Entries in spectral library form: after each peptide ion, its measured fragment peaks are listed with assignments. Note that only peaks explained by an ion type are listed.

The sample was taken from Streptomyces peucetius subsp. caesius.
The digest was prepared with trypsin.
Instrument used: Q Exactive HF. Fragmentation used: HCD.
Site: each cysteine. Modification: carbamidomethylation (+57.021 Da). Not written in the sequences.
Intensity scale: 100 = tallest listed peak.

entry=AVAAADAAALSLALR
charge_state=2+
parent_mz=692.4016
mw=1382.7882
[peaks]
115.087/14 "AA-CO internal"
143.082/30 "AA internal"
143.118/81 "a_2"
171.113/100 "b_2"
175.119/55 "y_1"
185.129/11 "AL internal"
214.119/36 "AAA internal"
214.155/9 "a_3"
242.150/95 "b_3"
258.109/24 "AAD internal"
271.176/10 "y_2-NH3"
285.192/16 "a_4"
288.205/10 "y_2"
313.188/31 "b_4"
329.147/27 "AAAD internal"
359.242/13 "y_3"
559.355/44 "y_5"
672.444/49 "y_6"
743.480/62 "y_7"
814.516/72 "y_8"
885.553/61 "y_9"
1000.579/85 "y_10"
1071.617/68 "y_11"
1142.648/37 "y_12"
1213.687/28 "y_13"
Assignment confidence: 0.99

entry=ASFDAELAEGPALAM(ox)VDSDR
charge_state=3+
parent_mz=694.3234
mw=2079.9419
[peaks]
159.077/28 "b_2"
175.119/94 "y_1"
290.148/13 "y_2"
377.177/79 "y_3"
421.172/19 "b_4"
492.202/67 "b_5"
545.764/14 "y_10²⁺"
591.276/63 "y_5"
603.240/14 "b_6-H2O"
621.256/14 "b_6"
674.308/51 "y_13²⁺"
716.331/23 "b_7-H2O"
734.340/17 "b_7"
738.307/59 "y_6"
745.350/100 "y_7-CH4SO"
809.343/87 "y_7"
858.433/39 "y_8-CH4SO"
922.430/40 "y_8"
929.475/29 "y_9-CH4SO"
991.448/17 "b_10"
993.469/22 "y_9"
1026.524/27 "y_10-CH4SO"
1090.529/20 "y_10"
1147.553/21 "y_11"
Assignment confidence: 0.99

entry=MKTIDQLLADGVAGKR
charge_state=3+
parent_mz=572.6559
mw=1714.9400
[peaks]
158.092/8 "y_1-NH3"
175.119/74 "y_1"
244.093/27 "ADG internal"
257.161/6 "y_5-NH3²⁺"
260.143/24 "b_2"
265.673/7 "y_5²⁺"
294.184/15 "y_6²⁺"
330.166/6 "TID internal"
351.699/8 "y_7²⁺"
357.178/23 "IDQ internal"
359.185/7 "b_6²⁺"
360.236/19 "y_3"
361.188/9 "b_3"
387.215/7 "y_8²⁺"
414.243/10 "y_4-NH3"
431.273/58 "y_4"
513.314/16 "y_5-NH3"
530.336/13 "y_5"
587.364/77 "y_6"
685.362/7 "y_7-NH3"
699.357/6 "b_6-H2O"
700.342/6 "b_6-NH3"
702.393/54 "y_7"
717.356/11 "b_6"
728.909/6 "y_14²⁺"
729.405/10 "y_14²⁺+i"
773.428/100 "y_8"
812.435/9 "b_7-H2O"
830.444/33 "b_7"
886.510/44 "y_9"
943.527/7 "b_8"
999.586/16 "y_10"
1242.673/11 "y_12"
Assignment confidence: 0.98

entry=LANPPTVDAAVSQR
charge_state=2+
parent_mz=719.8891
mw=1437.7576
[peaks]
157.110/1 "y_1-H2O"
157.134/9 "a_2"
158.092/2 "y_1-NH3"
171.114/4 "AV internal"
175.119/13 "y_1"
181.097/2 "PT-H2O internal"
184.109/5 "NP-CO internal"
185.129/12 "b_2"
186.087/2 "AN internal"
195.113/2 "PP internal"
199.108/6 "PT internal"
212.103/2 "NP internal"
286.148/1 "y_2-NH3"
296.161/3 "PPT internal"
299.174/7 "b_3"
303.177/2 "y_2"
373.181/2 "y_3-NH3"
390.212/8 "y_3"
395.231/2 "PPTV internal"
396.231/2 "b_4"
413.205/2 "PTVD internal"
489.279/5 "y_4"
510.260/3 "PPTVD internal"
522.277/13 "y_10²⁺"
555.276/2 "PTVDAA internal"
560.315/6 "y_5"
561.798/5 "y_11-H2O²⁺"
570.805/100 "y_11²⁺"
619.313/2 "y_12-NH3²⁺"
631.355/16 "y_6"
710.891/2 "parent-H2O²⁺"
746.384/19 "y_7"
845.449/11 "y_8"
946.497/12 "y_9"
1025.529/2 "y_10-H2O"
1043.548/37 "y_10"
1140.604/23 "y_11"
1254.642/3 "y_12"
Assignment confidence: 0.99